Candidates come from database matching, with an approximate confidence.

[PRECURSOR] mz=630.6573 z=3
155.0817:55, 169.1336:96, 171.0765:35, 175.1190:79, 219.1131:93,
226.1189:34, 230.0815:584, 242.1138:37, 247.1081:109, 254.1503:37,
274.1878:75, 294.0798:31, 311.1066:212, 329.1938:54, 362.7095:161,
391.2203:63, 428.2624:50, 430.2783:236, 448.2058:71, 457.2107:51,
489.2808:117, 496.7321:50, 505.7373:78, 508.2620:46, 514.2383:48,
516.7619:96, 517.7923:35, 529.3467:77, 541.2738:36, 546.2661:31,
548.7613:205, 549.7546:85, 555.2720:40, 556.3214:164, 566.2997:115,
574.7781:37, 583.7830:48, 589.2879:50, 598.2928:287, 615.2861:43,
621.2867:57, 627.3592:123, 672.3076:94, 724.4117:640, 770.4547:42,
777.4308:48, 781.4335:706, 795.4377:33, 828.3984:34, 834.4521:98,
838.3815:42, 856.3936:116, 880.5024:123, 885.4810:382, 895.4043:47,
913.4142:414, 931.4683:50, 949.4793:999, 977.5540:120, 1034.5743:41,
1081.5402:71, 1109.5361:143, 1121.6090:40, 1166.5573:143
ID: GNRGETGPSGPVGPAGAVGPR (prob. 0.99)
PTMs: none
Formula: C78H128N28O27
Precursor error: -0.2 ppm
Share of listed intensity explained: 51%
Source protein: Collagen alpha-2(I) chain (COL1A2, P08123)
Protein's organism: Homo sapiens
Measured neutral mass: 1888.950 Da
Peak assignments: 155.0817 (GP internal) | 175.1190 (y1+) | 226.1189 (GPA internal) | 242.1138 (GPS internal) | 254.1503 (GPV internal) | 329.1938 (y3+) | 362.7095 (y8++) | 391.2203 (y9++) | 428.2624 (y4+) | 448.2058 (b10-H2O++) | 457.2107 (b10++) | 489.2808 (y11++) | 496.7321 (b11-H2O++) | 505.7373 (b11++) | 514.2383 (b5+) | 517.7923 (y12++) | 546.2661 (b12-H2O++) | 555.2720 (b12++) | 556.3214 (y6+) | 574.7781 (b13-H2O++) | 583.7830 (b13++) | 615.2861 (b6+) | 627.3592 (y7+) | 672.3076 (b7+) | 724.4117 (y8+) | 781.4335 (y9+) | 828.3984 (a9+) | 838.3815 (b9-H2O+) | 856.3936 (b9+) | 880.5024 (y10+) | 895.4043 (b10-H2O+) | 913.4142 (b10+) | 977.5540 (y11+) | 1034.5743 (y12+) | 1081.5402 (a12+) | 1109.5361 (b12+) | 1121.6090 (y13+) | 1166.5573 (b13+)

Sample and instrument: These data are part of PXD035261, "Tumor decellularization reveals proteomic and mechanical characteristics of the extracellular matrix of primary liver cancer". The sample material stems from Homo sapiens. The study characterizes the extracellular matrix of primary liver cancers (hepatocellular carcinoma and cholangiocarcinoma) by decellularizing tumor and adjacent liver tissue and profiling the matrix proteome, alongside mechanical testing. Tumor and adjacent non-tumor matrix scaffolds from patients were analyzed by label-free proteomics, some with repeat injections. Proteins were digested with trypsin. MS instrument: Orbitrap Fusion Lumos | fragmentation: HCD.